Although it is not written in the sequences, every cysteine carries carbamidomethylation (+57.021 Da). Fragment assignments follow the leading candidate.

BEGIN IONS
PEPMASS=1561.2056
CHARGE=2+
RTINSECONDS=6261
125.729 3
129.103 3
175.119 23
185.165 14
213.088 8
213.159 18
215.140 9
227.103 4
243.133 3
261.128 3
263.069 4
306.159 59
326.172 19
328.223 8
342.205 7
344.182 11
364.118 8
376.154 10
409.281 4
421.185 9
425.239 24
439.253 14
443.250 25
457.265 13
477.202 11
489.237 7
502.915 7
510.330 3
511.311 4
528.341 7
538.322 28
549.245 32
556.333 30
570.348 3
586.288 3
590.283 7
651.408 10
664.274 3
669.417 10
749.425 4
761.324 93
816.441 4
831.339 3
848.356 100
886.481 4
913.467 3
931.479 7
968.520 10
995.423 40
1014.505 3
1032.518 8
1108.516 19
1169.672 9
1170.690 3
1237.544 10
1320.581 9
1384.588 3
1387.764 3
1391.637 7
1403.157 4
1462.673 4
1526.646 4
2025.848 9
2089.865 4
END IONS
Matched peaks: 175.119 is y1 | 185.165 is a2 | 213.088 is int(PD) | 213.159 is b2 | 215.140 is int(TL) | 243.133 is int(IE) | 261.128 is int(LM(+15.99)) | 263.069 is int(M(+15.99)D) | 306.159 is y2 | 326.172 is int(IET-H2O) | 328.223 is int(TLL) | 342.205 is b3 | 344.182 is int(IET) | 364.118 is int(M(+15.99)DT) | 376.154 is int(LM(+15.99)D) | 421.185 is y3 | 425.239 is b4-H2O | 443.250 is b4 | 457.265 is int(IETL) | 477.202 is int(LM(+15.99)DT) | 489.237 is int(LLM(+15.99)D) | 528.341 is a5 | 538.322 is b5-H2O | 549.245 is y4 | 556.333 is b5 | 651.408 is b6-H2O | 664.274 is y5 | 669.417 is b6 | 761.324 is y6 | 848.356 is y7 | 913.467 is b8-H2O | 931.479 is b8 | 995.423 is y8 | 1032.518 is b9 | 1108.516 is y9 | 1237.544 is y10 | 1320.581 is y11-CH4SO | 1384.588 is y11 | 1526.646 is y13 | 2089.865 is y18
Best match: VIETLLM(+15.99)DTPSSYEAAM(+15.99)ELFSPDQDMR - very high, 99%
PTMs: oxidation on M7 and oxidation on M17
Formula: C133H209N31O49S3
Monoisotopic mass: 3120.3978 Da
Cleavages seen: 19 of 26
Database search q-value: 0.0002
Source protein: Uteroglobin (SCGB1A1, P11684)
Location: 30-56
Order not fixed by the main ion series: V1-I2, M7-D8, P10-E14

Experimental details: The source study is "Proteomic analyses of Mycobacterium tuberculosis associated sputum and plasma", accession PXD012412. Organisms in this study: Mycobacterium tuberculosis and Homo sapiens. Sample details: extract: FASP tryptic digest. Digestion protease: trypsin. Fragment spectra were generated by HCD and measured on Q Exactive.